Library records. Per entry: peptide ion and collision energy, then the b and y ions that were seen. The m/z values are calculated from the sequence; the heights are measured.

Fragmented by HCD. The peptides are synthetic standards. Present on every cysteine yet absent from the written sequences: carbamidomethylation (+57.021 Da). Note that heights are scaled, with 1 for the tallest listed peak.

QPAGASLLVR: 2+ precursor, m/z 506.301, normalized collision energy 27
175.12/0.20(y1)  226.12/0.01(b2)
274.19/0.16(y2)  329.72/0.01(y6++)
387.27/0.26(y3)  393.75/0.09(y8++)
442.27/0.11(y9++)  500.36/0.25(y4)
587.39/1.00(y5)  658.42/0.26(y6)
715.45/0.40(y7)  786.48/0.60(y8)

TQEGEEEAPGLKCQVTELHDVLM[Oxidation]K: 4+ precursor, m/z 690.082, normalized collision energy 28
147.11/0.15(y1)  230.11/1.00(b2)
294.15/0.07(y2)  359.16/0.17(b3)
379.70/0.04(y6++)  436.24/0.08(y7++)
506.30/0.08(y4)  551.28/0.05(y9++)
600.82/0.06(y10++)  621.33/0.08(y5)
628.66/0.32(y16+++)  652.34/0.17(y17+++)
695.36/0.16(y18+++)  738.37/0.16(y19+++)
758.39/0.15(y6)  781.38/0.15(y20+++)
800.39/0.44(y21+++)  808.91/0.15(y13++)
843.41/0.58(y22+++)  942.49/0.47(y16++)
978.01/0.08(y17++)  1042.53/0.07(y18++)
1101.56/0.08(y9)

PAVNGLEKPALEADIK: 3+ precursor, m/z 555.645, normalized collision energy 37
147.11/0.58(y1)  169.10/1.00(b2)
260.20/0.69(y2)  268.17/0.21(b3)
375.22/0.06(y3)  382.21/0.09(b4)
428.74/0.09(y8++)  439.23/0.09(b5)
446.26/0.15(y4)  552.31/0.05(b6)
575.30/0.13(y5)  610.34/0.04(b12++)
642.36/0.04(y12++)  681.36/0.06(b7)
688.39/0.13(y6)  699.39/0.06(y13++)
703.37/0.03(b14++)  748.92/0.04(y14++)
759.42/0.16(y7)  784.44/0.05(y15++)
809.45/0.03(b8)  856.48/0.57(y8)
984.57/0.05(y9)  1113.61/0.06(y10)

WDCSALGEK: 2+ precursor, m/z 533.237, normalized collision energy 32
147.11/0.31(y1)  276.16/0.11(y2)
333.18/0.84(y3)  446.26/0.46(y4)
462.14/0.04(b3)  517.30/0.34(y5)
604.33/0.61(y6)  733.30/0.03(b6)
790.32/0.02(b7)  879.39/1.00(y8)
919.36/0.09(b8)

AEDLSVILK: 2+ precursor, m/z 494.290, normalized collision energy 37
147.11/0.54(y1)  201.09/1.00(b2)
260.20/0.82(y2)  316.11/0.52(b3)
336.74/0.01(y6++)  373.28/0.63(y3)
472.35/0.24(y4)  559.38/0.58(y5)
672.47/0.27(y6)  787.49/0.59(y7)
916.53/0.06(y8)

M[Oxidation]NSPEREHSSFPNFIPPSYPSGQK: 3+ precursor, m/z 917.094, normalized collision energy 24
480.74/0.19(y9++)  516.28/0.06(y5)
586.24/0.02(b10++)  659.78/0.10(b11++)
716.37/0.04(y13++)  765.33/0.10(b13++)
838.86/0.37(b14++)  863.43/0.08(y8)
895.40/0.50(b15++)  943.93/0.02(b16++)
960.48/1.00(y9)  997.42/0.04(b8)
1073.56/0.05(y10)  1318.55/0.11(b11)
1431.73/0.07(y13)

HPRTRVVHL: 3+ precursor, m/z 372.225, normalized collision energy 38
132.10/0.31(y1)  235.12/0.23(b2)
269.16/0.25(y2)  324.69/1.00(b5++)
374.22/0.20(b6++)  423.76/0.15(b7++)
467.30/0.04(y4)  489.30/0.18(y8++)
492.29/0.08(b8++)  747.44/0.05(b6)
846.51/0.20(b7)

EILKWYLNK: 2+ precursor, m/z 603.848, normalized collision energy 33
147.11/0.53(y1)  243.13/0.89(b2)
261.16/0.92(y2)  356.22/0.12(b3)
374.24/0.45(y3)  417.23/0.01(b6++)
426.24/0.22(y6++)  482.78/0.27(y7++)
484.31/0.08(b4)  537.30/0.56(y4)
539.33/0.12(y8++)  670.39/0.15(b5)
723.38/1.00(y5)  833.46/0.18(b6)
851.48/0.63(y6)  946.54/0.11(b7)
964.56/0.60(y7)  1060.58/0.04(b8)
1077.65/0.02(y8)

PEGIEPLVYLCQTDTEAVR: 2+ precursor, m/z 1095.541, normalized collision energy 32
175.12/0.25(y1)  227.10/0.52(b2)
274.19/0.03(y2)  284.12/0.99(b3)
345.22/0.12(y3)  397.21/0.57(b4)
474.27/0.07(y4)  526.25/0.86(b5)
575.31/0.41(y5)  623.30/0.09(b6)
690.34/0.08(y6)  736.39/0.14(b7)
791.39/0.12(y7)  832.92/0.06(y14++)
835.46/0.17(b8)  919.45/0.13(y8)
998.52/0.05(b9)  1079.48/0.41(y9)
1192.56/0.42(y10)  1355.63/1.00(y11)
1454.69/0.34(y12)  1567.78/0.12(y13)
1664.83/0.94(y14)  1793.87/0.17(y15)

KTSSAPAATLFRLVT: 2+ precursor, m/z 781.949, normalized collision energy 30
120.07/0.01(y1)  219.13/0.01(y2)
230.15/0.11(b2)  317.18/0.04(b3)
404.21/0.04(b4)  475.25/0.38(b5)
488.32/0.03(y4)  544.83/0.05(y10++)
572.30/0.01(b6)  580.35/0.01(y11++)
616.34/0.05(b12++)  635.39/0.05(y5)
643.34/0.03(b7)  672.89/0.07(b13++)
714.38/0.04(b8)  717.90/0.01(y14++)
722.42/0.28(b14++)  748.47/0.04(y6)
815.43/0.01(b9)  849.52/0.10(y7)
920.56/0.08(y8)  928.51/0.02(b10)
991.59/0.06(y9)  1075.58/0.01(b11)
1088.65/1.00(y10)  1159.68/0.11(y11)
1246.72/0.09(y12)  1333.75/0.23(y13)
1434.80/0.17(y14)

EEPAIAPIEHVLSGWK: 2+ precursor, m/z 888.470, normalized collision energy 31
147.11/0.04(y1)  259.09/0.15(b2)
333.19/0.02(y2)  356.15/0.04(b3)
390.21/0.04(y3)  427.18/0.18(b4)
477.25/0.06(y4)  540.27/0.15(b5)
583.32/0.20(y10++)  590.33/0.10(y5)
611.30/0.14(b6)  618.84/0.15(y11++)
675.38/0.06(y12++)  689.40/0.08(y6)
710.90/0.01(y13++)  759.43/0.57(y14++)
826.46/0.10(y7)  955.50/0.06(y8)
1068.58/0.03(y9)  1165.64/1.00(y10)
1236.67/0.61(y11)  1349.76/0.11(y12)
1420.79/0.04(y13)  1517.85/0.04(y14)

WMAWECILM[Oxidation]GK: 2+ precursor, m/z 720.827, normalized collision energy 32
147.11/0.24(y1)  204.13/0.33(y2)
318.13/0.67(b2)  351.17/0.41(y3)
389.16/0.45(b3)  464.25/0.37(y4)
577.34/0.09(y5)  737.37/0.39(y6)
866.41/0.73(y7)  1052.49/0.52(y8)
1123.53/1.00(y9)  1254.57/0.24(y10)

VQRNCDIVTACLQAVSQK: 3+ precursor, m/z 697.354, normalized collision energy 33
147.11/0.16(y1)  228.13/0.08(b2)
275.17/0.08(y2)  362.20/0.60(y3)
384.24/0.03(b3)  387.17/0.45(b6++)
443.71/0.15(b7++)  461.27/0.22(y4)
467.24/0.03(y8++)  532.31/0.38(y5)
543.77/0.07(b9++)  579.29/0.03(b10++)
659.31/0.07(b11++)  660.37/0.27(y6)
773.34/1.00(b6)  773.45/0.20(y7)
815.40/0.03(b14++)  886.42/0.69(b7)
933.48/0.41(y8)  972.47/0.03(b17++)
985.49/0.39(b8)  1004.52/0.27(y9)
1086.54/0.07(b9)  1105.57/0.40(y10)
1157.57/0.12(b10)  1204.64/0.11(y11)
1317.60/0.03(b11)